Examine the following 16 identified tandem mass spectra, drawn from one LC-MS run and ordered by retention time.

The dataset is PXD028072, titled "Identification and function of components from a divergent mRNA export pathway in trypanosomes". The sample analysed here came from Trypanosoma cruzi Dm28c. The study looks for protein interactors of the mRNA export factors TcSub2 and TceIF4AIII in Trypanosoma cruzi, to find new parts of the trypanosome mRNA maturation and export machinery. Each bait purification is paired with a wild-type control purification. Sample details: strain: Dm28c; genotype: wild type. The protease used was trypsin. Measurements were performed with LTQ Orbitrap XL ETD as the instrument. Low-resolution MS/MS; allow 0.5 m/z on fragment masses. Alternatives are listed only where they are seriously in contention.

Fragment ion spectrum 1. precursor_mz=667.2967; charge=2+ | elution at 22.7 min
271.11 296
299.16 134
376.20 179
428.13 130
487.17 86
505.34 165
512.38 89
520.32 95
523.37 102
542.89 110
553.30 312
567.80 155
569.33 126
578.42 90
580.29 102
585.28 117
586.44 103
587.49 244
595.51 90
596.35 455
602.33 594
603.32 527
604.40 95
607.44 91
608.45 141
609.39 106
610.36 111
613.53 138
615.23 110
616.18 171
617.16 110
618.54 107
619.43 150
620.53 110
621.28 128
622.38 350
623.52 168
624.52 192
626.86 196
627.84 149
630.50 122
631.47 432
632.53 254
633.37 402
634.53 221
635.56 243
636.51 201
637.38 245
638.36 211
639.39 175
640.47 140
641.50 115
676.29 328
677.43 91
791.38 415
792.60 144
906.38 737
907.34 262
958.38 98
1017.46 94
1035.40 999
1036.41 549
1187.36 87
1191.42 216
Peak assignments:
a4: 271.11
b4: 299.16
y3: 376.20
b5: 428.13
y4: 505.34
y10^2+: 567.80
y11^2+: 596.35
y5: 619.43
y6: 676.29
y6 13C: 677.43
y7: 791.38
y8: 906.38
y8 13C: 907.34
b10: 958.38
y9: 1035.40
y9 13C: 1036.41
b12: 1187.36
y11: 1191.42
Proposed peptide: AAGVEDDGNETQK
Estimated confidence: 0.99
Precursor mass error: -0.4 ppm | Observed mass: 1332.579 Da

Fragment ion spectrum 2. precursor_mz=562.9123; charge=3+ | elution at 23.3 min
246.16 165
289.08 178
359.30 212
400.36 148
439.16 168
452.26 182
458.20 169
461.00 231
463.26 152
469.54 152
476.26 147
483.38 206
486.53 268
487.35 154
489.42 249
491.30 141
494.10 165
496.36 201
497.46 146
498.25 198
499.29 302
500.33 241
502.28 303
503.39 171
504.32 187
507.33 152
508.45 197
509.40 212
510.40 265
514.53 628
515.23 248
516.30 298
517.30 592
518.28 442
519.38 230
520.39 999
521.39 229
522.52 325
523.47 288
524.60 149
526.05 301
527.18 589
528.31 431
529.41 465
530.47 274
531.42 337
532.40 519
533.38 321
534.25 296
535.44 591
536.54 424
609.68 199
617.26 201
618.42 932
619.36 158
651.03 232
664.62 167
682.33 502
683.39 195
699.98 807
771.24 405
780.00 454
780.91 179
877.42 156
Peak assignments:
y2: 246.16
b3: 289.08
y3: 359.30
b7^2+: 439.16
b4: 452.26
y4: 496.36
y12^3+: 520.39
y10^2+: 618.42
y6: 682.33
y6 13C: 683.39
y11^2+: 699.98
y12^2+: 780.00
b7: 877.42
Proposed peptide: GAC[Carbamidomethyl]YHC[Carbamidomethyl]QQEGHLAR
Estimated confidence: 0.99
Precursor mass error: -0.0 ppm | Observed mass: 1685.715 Da

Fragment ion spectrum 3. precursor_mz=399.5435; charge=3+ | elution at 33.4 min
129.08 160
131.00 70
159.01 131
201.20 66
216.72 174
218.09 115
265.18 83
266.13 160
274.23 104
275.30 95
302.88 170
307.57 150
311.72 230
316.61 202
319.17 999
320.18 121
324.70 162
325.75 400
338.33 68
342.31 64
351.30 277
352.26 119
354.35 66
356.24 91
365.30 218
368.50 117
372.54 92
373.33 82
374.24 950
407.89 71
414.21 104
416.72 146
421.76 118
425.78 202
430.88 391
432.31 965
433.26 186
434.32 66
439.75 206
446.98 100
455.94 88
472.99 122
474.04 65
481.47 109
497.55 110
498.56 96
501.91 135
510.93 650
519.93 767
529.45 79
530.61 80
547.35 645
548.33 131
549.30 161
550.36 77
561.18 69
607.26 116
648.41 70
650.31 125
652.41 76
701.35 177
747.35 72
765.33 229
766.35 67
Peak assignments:
y1-H2O: 129.08
b2: 159.01
y2-NH3: 201.20
y4^2+: 216.72
y2: 218.09
y5^2+: 274.23
y3: 319.17
y6^2+: 324.70
b6^2+: 325.75
b7-H2O^2+: 374.24
b8-H2O^2+: 430.88
y4: 432.31
y4 13C: 433.26
b8^2+: 439.75
y8^2+: 455.94
y9-H2O^2+: 510.93
y9^2+: 519.93
y5: 547.35
y5 13C: 548.33
b5: 549.30
b5 13C: 550.36
y6: 648.41
b6: 650.31
b7-H2O: 747.35
b7: 765.33
b7 13C: 766.35
Proposed peptide: GTKFDTDLTAK
Estimated confidence: 0.99
Precursor mass error: +0.2 ppm | Observed mass: 1195.609 Da

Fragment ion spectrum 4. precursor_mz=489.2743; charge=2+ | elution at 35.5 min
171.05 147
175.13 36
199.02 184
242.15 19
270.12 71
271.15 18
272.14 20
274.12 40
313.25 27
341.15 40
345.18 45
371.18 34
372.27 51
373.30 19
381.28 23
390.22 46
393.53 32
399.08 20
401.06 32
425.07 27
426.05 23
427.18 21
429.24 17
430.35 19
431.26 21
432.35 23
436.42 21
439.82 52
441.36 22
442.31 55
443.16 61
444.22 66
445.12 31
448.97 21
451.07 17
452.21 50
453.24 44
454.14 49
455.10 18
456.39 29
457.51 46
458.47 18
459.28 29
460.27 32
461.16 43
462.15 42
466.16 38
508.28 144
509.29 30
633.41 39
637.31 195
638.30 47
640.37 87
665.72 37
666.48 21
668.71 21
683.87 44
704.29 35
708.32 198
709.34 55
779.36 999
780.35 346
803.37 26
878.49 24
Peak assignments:
a2: 171.05
y1: 175.13
b2: 199.02
a3: 242.15
b3: 270.12
y2: 274.12
b4: 341.15
y3: 345.18
b5-H2O: 452.21
y4: 508.28
y4 13C: 509.29
b6: 633.41
y5: 637.31
y5 13C: 638.30
b7: 704.29
y6: 708.32
y6 13C: 709.34
y7: 779.36
y7 13C: 780.35
b8: 803.37
y8: 878.49
Proposed peptide: VVAAEYAVR
Estimated confidence: 0.99
Precursor mass error: -0.1 ppm | Observed mass: 976.534 Da

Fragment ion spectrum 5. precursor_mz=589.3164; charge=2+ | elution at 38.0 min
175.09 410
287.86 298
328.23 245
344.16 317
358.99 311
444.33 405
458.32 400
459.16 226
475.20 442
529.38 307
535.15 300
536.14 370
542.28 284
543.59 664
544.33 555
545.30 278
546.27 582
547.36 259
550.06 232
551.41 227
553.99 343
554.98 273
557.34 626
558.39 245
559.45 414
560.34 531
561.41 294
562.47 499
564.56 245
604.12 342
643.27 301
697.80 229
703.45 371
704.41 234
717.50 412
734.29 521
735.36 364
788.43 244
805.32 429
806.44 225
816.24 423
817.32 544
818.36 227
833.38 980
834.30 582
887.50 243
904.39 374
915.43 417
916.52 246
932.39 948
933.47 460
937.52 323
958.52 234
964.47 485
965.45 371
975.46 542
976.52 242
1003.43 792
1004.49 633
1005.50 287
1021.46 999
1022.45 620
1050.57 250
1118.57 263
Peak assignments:
y1: 175.09
b5^2+: 287.86
y3-NH3: 328.23
b3-NH3: 344.16
y4: 444.33
b4: 475.20
y6: 703.45
b6: 734.29
y7: 817.32
y7 13C: 818.36
b7: 833.38
b7 13C: 834.30
b8: 932.39
b8 13C: 933.47
y8: 964.47
y8 13C: 965.45
b9: 1003.43
b9 13C: 1004.49
y9: 1021.46
y9 13C: 1022.45
Proposed peptide: RGFNVC[Carbamidomethyl]VVAR
Estimated confidence: 0.99
Precursor mass error: -0.3 ppm | Observed mass: 1176.618 Da

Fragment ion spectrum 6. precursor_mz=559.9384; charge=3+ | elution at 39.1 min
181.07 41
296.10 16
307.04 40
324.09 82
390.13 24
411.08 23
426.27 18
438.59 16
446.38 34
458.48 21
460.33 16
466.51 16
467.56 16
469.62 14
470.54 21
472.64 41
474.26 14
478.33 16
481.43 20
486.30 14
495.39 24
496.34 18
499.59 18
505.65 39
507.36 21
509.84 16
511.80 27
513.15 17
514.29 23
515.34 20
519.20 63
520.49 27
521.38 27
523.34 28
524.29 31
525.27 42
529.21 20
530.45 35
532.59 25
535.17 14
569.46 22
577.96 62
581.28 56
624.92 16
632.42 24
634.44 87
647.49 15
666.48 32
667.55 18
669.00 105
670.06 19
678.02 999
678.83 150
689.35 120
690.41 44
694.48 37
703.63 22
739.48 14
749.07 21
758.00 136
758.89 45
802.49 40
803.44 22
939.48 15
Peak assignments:
b2: 324.09
y3: 390.13
b3: 411.08
b8^2+: 495.39
y4: 519.20
b4: 524.29
y10^2+: 577.96
y5: 632.42
y11^2+: 634.44
y12-H2O^2+: 669.00
y12^2+: 678.02
y6: 689.35
y6 13C: 690.41
y13^2+: 758.00
y7: 802.49
y7 13C: 803.44
y8: 939.48
Proposed peptide: YC[Carbamidomethyl]SINTHLGIEQSR
Estimated confidence: 0.99
Precursor mass error: -0.4 ppm | Observed mass: 1676.793 Da

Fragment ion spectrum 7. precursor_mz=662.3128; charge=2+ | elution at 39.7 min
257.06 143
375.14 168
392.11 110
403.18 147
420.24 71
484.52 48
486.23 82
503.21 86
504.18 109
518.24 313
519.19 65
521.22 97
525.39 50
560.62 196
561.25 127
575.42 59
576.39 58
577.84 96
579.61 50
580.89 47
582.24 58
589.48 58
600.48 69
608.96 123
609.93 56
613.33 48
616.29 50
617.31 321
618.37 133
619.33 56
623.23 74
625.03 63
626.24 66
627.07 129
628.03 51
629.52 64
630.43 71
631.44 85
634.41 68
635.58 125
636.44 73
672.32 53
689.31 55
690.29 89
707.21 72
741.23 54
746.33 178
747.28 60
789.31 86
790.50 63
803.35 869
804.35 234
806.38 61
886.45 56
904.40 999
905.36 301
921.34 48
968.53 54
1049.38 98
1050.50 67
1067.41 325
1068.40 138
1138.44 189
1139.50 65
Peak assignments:
b3: 257.06
a4: 392.11
y3: 403.18
b4: 420.24
b5-H2O: 503.21
b5-NH3: 504.18
y4: 518.24
y4 13C: 519.19
b5: 521.22
y5: 617.31
y5 13C: 618.37
y11^2+: 627.07
b7-H2O: 689.31
b7-NH3: 690.29
b7: 707.21
y6: 746.33
y6 13C: 747.28
b8-NH3: 789.31
y7: 803.35
y7 13C: 804.35
b8: 806.38
y8-H2O: 886.45
y8: 904.40
y8 13C: 905.36
b9: 921.34
y9-H2O: 1049.38
y9: 1067.41
y9 13C: 1068.40
y10: 1138.44
y10 13C: 1139.50
Proposed peptide: ANAYTGEVDIDR
Estimated confidence: 0.99
Precursor mass error: +0.6 ppm | Observed mass: 1322.611 Da

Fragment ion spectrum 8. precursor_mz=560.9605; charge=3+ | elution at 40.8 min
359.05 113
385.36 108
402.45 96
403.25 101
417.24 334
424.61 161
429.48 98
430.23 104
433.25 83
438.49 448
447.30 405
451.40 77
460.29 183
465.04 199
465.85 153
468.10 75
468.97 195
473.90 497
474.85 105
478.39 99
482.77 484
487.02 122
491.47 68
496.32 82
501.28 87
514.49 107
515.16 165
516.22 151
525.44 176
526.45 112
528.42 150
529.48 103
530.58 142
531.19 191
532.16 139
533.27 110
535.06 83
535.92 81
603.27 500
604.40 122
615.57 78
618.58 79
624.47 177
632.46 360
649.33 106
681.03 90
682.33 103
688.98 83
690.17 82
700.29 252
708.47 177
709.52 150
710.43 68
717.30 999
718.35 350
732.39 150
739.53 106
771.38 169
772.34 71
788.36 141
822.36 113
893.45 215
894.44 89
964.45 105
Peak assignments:
y3: 417.24
y8^2+: 430.23
b9^2+: 447.30
b10^2+: 482.77
y5: 603.27
y5 13C: 604.40
y6-NH3: 700.29
b7: 708.47
y6: 717.30
y7-NH3: 771.38
y7-NH3 13C: 772.34
y7: 788.36
b8: 822.36
b9: 893.45
b9 13C: 894.44
b10: 964.45
Proposed peptide: SGTVHLLNAANGEIER
Estimated confidence: 0.99
Precursor mass error: +0.3 ppm | Observed mass: 1679.860 Da

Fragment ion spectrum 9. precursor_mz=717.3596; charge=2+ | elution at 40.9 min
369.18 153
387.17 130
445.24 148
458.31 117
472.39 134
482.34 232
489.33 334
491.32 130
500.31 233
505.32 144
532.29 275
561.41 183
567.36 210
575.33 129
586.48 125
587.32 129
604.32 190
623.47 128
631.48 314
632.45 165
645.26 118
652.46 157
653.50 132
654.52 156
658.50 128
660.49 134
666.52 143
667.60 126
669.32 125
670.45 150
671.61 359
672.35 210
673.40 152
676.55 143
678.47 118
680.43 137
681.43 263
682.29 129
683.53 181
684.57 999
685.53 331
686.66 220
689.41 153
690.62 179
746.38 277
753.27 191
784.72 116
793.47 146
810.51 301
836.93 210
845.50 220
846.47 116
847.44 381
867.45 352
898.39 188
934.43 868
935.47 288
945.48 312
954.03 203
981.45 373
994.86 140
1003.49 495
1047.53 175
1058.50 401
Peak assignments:
b4-H2O: 369.18
b4: 387.17
y4: 445.24
a5: 472.39
b5-H2O: 482.34
b5: 500.31
y5: 532.29
b6: 587.32
y6 or y12^2+: 631.48
b7-H2O: 670.45
y7: 746.38
y8: 847.44
y9: 934.43
y9 13C: 935.47
y10: 1047.53
b11-H2O: 1058.50
Proposed peptide: GDITLSTDVSSNPK
Estimated confidence: 0.99
Precursor mass error: +0.1 ppm | Observed mass: 1432.705 Da

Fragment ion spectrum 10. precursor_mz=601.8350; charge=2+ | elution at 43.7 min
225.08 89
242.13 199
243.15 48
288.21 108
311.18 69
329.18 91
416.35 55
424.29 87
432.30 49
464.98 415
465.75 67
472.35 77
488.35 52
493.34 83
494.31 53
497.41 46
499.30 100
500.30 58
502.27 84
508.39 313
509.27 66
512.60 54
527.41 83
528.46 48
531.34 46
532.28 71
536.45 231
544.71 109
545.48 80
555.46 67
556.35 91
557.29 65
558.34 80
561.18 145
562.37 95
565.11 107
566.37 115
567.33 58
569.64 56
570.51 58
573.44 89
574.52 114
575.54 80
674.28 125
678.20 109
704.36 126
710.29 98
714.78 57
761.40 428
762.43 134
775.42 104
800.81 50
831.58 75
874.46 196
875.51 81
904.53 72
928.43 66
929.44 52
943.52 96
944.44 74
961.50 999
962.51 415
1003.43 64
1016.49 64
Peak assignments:
b2-NH3: 225.08
b2: 242.13
b3-H2O: 311.18
b3: 329.18
b4-H2O: 424.29
y4: 432.30
y10-H2O^2+: 536.45
y5: 561.18
y6: 674.28
y7: 761.40
y7 13C: 762.43
y8: 874.46
y8 13C: 875.51
y9-H2O: 943.52
y9: 961.50
y9 13C: 962.51
Proposed peptide: IQSISLEEGVK
Estimated confidence: 0.99
Precursor mass error: +0.0 ppm | Observed mass: 1201.655 Da

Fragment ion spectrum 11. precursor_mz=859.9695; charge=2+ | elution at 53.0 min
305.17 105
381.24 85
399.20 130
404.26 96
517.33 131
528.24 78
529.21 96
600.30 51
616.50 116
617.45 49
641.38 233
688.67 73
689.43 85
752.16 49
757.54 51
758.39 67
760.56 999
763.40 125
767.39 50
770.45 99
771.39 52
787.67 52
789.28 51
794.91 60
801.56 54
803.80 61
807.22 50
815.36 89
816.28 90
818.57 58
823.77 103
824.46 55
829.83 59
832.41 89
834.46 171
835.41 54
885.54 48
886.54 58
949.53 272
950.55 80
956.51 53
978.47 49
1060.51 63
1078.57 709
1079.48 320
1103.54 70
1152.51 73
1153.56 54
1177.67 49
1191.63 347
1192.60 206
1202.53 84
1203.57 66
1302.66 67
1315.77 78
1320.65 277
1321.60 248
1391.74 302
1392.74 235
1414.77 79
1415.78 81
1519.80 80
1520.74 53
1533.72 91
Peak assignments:
y3: 305.17
b4-H2O: 381.24
b4: 399.20
y4: 404.26
y5: 517.33
b5: 528.24
y6: 616.50
y6 13C: 617.45
b6: 641.38
y14^2+: 760.56
y7: 763.40
b7: 770.45
b7 13C: 771.39
y15^2+: 824.46
y8: 834.46
y8 13C: 835.41
b8: 885.54
y9: 949.53
y9 13C: 950.55
b9: 956.51
y10-H2O: 1060.51
y10: 1078.57
y10 13C: 1079.48
b10: 1103.54
y11: 1191.63
y11 13C: 1192.60
b11: 1202.53
b11 13C: 1203.57
y12-H2O: 1302.66
b12: 1315.77
y12: 1320.65
y12 13C: 1321.60
y13: 1391.74
y13 13C: 1392.74
b13: 1414.77
b13 13C: 1415.78
y14: 1519.80
y14 13C: 1520.74
Proposed peptide: AQKAELEDAFVLVSAK
Estimated confidence: 0.99
Precursor mass error: -0.4 ppm | Observed mass: 1717.924 Da

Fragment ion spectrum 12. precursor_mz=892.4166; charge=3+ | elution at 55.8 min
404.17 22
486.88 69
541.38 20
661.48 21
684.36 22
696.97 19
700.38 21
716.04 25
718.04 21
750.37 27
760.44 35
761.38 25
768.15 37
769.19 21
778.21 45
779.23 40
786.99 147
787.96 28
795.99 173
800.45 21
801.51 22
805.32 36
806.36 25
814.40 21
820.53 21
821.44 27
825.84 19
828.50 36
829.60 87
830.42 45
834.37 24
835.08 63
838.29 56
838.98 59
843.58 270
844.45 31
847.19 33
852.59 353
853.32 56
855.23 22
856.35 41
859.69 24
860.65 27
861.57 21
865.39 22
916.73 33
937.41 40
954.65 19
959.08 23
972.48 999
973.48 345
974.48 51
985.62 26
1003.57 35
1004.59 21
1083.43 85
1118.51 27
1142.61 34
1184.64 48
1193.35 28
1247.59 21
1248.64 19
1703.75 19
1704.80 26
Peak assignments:
y4: 404.17
y9^2+: 486.88
y6: 661.48
y7: 760.44
b15-H2O^2+: 786.99
b15^2+: 795.99
b16-H2O^2+ or y24-H2O^3+: 843.58
b16^2+: 852.59
y9: 972.48
y9 13C: 973.48
b9: 1003.57
b9 13C: 1004.59
b10: 1118.51
y11: 1142.61
b22^2+: 1193.35
b11: 1247.59
b11 13C: 1248.64
b16: 1703.75
Proposed peptide: EASLKDDMLDEDGNGIPDVQEISGK
Estimated confidence: 0.90
Precursor mass error: +0.0 ppm | Observed mass: 2674.228 Da

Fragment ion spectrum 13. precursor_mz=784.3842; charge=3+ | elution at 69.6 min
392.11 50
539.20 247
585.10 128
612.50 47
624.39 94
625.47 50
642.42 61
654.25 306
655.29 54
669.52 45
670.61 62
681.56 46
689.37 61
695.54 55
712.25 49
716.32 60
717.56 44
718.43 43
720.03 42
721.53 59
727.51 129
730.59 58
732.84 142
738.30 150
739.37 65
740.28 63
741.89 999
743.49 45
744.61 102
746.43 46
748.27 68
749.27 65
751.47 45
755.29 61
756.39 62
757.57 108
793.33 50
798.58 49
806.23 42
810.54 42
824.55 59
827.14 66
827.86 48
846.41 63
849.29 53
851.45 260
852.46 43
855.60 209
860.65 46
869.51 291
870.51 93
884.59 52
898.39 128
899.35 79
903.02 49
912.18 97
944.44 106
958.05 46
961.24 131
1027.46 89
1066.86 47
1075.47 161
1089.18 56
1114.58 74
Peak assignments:
y3: 392.11
y4: 539.20
b7-H2O: 624.39
b7-H2O 13C: 625.47
b7: 642.42
y5: 654.25
y5 13C: 655.29
b15^2+: 727.51
y12-H2O^2+: 732.84
y12^2+: 741.89
b9: 756.39
b10-H2O: 851.45
b10-H2O 13C: 852.46
y15^2+: 855.60
b10: 869.51
b10 13C: 870.51
y7: 898.39
y7 13C: 899.35
y16^2+: 912.18
y8: 1027.46
Proposed peptide: SIGASLIGGIPETQEMLDFC[Carbamidomethyl]GR
Estimated confidence: 0.90
Precursor mass error: +0.4 ppm | Observed mass: 2350.131 Da

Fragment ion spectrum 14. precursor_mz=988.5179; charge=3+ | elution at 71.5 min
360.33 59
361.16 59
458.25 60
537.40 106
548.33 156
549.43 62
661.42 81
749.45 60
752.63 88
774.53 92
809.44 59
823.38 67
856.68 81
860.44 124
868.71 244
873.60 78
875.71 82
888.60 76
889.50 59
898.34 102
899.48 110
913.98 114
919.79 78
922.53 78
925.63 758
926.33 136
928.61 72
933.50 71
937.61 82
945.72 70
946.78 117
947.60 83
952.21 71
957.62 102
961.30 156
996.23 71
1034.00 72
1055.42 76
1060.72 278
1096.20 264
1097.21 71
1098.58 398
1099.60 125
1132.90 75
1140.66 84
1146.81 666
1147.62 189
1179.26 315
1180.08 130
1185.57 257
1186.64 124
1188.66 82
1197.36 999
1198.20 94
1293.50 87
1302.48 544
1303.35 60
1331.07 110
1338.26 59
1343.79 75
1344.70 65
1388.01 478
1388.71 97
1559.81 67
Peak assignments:
b4: 458.25
y7: 749.45
y15^2+: 752.63
y16^2+: 809.44
y25^3+: 868.71
y8-NH3: 888.60
y27^3+: 925.63
y18-H2O^2+: 937.61
y18^2+: 946.78
y19^2+: 996.23
b10-NH3: 1055.42
y20^2+: 1060.72
y21^2+: 1096.20
y22^2+: 1146.81
b23^2+ or y12-H2O: 1185.57
y23^2+: 1197.36
y25^2+: 1302.48
y26^2+: 1331.07
y27^2+: 1388.01
Proposed peptide: [Acetyl]-M[Oxidation]NGPLTTAEVFQLNSVAGGLRPGTISFK
Estimated confidence: 0.99
Precursor mass error: +3.2 ppm | Observed mass: 2962.532 Da

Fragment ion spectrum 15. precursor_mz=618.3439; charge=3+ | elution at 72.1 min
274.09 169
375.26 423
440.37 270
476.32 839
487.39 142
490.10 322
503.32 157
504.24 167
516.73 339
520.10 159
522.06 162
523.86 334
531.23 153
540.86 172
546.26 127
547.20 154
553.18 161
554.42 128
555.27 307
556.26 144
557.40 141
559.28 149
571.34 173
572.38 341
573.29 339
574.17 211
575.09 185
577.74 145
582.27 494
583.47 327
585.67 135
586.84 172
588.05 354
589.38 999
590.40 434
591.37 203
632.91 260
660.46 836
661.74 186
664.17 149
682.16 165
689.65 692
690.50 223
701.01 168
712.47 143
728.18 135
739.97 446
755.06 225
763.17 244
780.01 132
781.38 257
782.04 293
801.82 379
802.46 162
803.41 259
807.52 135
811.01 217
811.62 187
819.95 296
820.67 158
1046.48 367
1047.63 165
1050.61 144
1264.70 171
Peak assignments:
y2: 274.09
y3: 375.26
y4: 476.32
b10^2+: 523.86
y5-H2O: 571.34
y5-NH3: 572.38
y11^2+: 582.27
y5: 589.38
y5 13C: 590.40
b12^2+: 632.91
y6: 660.46
y12^2+: 664.17
b13^2+: 689.65
y13^2+: 728.18
b14^2+: 739.97
b7: 803.41
y7: 807.52
y15^2+: 819.95
b10: 1046.48
b10 13C: 1047.63
y10: 1050.61
b12: 1264.70
Proposed peptide: TLLAQYIGEGFALTTVR
Estimated confidence: 0.99
Precursor mass error: +0.2 ppm | Observed mass: 1852.010 Da

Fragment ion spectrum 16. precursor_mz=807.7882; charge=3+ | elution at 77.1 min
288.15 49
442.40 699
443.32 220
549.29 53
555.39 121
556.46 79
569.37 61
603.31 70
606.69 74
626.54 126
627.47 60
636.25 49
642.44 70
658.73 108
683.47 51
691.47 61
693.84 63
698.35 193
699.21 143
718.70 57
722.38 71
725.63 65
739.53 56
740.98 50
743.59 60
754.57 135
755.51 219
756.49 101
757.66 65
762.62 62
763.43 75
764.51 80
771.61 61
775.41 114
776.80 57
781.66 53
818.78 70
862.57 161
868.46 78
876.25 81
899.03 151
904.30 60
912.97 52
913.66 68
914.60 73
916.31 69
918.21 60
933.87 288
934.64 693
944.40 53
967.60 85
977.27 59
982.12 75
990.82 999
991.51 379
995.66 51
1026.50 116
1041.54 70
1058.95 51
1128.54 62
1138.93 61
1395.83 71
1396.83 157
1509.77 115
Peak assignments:
y4: 442.40
y4 13C: 443.32
y5: 555.39
b5: 569.37
y6 or b6: 626.54
b13^2+: 698.35
b7-NH3: 722.38
b7: 739.53
y7: 755.51
y7 13C: 756.49
b8: 868.46
y9: 913.66
b18^2+: 933.87
b9: 967.60
b19^2+: 990.82
y10: 1026.50
b13: 1395.83
Proposed peptide: LVENIGLEVDEALLTGEALPVVK
Estimated confidence: 0.90
Precursor mass error: +0.6 ppm | Observed mass: 2420.343 Da